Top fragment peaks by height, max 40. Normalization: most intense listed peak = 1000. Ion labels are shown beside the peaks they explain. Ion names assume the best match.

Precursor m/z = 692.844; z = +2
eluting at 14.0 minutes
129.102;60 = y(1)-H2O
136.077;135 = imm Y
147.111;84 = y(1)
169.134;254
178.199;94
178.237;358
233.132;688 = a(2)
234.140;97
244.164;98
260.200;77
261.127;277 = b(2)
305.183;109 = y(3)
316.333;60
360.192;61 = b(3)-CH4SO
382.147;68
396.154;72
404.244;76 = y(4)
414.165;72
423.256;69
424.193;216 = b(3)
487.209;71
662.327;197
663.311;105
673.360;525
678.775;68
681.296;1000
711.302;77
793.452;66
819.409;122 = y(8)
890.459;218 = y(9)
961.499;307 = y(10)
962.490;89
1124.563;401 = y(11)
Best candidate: M(+15.99)IYAASQEAVASK 0.99
Formula: C59H97N15O21S
Intensity explained: 44%
Cleavages seen: 7 of 12
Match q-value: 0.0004
Protein match: Uncharacterized protein (I4F81_001003, A0ACC3BKF2)
Neutral mass: 1383.673 Da

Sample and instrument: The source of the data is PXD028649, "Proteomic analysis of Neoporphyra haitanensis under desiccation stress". The sample is from Pyropia haitanensis. Experimental condition: material: thalli; treatment: hydrated (control). Cleaved with trypsin. MS instrument: Orbitrap Fusion Lumos | fragmentation: HCD.